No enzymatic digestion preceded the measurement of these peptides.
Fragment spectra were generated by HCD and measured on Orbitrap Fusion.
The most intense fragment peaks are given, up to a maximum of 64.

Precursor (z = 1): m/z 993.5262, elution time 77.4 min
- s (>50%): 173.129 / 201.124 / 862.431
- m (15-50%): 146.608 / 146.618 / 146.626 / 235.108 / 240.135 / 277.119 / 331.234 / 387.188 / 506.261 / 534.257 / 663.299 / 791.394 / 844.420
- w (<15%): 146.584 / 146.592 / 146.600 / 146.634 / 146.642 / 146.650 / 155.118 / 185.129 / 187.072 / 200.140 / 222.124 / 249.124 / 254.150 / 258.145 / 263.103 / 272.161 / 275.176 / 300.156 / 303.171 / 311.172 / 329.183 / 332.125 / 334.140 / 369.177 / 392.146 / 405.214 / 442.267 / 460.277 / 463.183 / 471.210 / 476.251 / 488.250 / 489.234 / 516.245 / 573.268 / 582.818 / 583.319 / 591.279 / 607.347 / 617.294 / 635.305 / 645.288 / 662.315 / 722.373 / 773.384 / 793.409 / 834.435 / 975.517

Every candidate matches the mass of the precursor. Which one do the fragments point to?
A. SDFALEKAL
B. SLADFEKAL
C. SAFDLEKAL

B, which is SLADFEKAL. Count of matched b and y ions: 6 for A, 12 for B and 6 for C.

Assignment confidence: 0.99
Annotation: 331.234 = y3; 460.277 = y4; 607.347 = y5; 722.373 = y6; 793.409 = y7; 201.124 = b2; 272.161 = b3; 387.188 = b4; 534.257 = b5; 663.299 = b6; 791.394 = b7; 862.431 = b8; 185.129 = y2-18; 442.267 = y4-18; 369.177 = b4-18; 516.245 = b5-18; 645.288 = b6-18; 773.384 = b7-18; 844.420 = b8-18; 173.129 = a2; 506.261 = a5; 635.305 = a6; 834.435 = a8; 975.517 = parent-18; 187.072 = int. AD; 200.140 = int. KA; 235.108 = int. DF-28; 240.135 = int. EK-18; 249.124 = int. FE-28; 258.145 = int. EK; 263.103 = int. DF; 277.119 = int. FE; 300.156 = int. LAD; 311.172 = int. EKA-18; 329.183 = int. EKA; 334.140 = int. ADF; 392.146 = int. DFE; 405.214 = int. FEK; 463.183 = int. ADFE; 476.251 = int. FEKA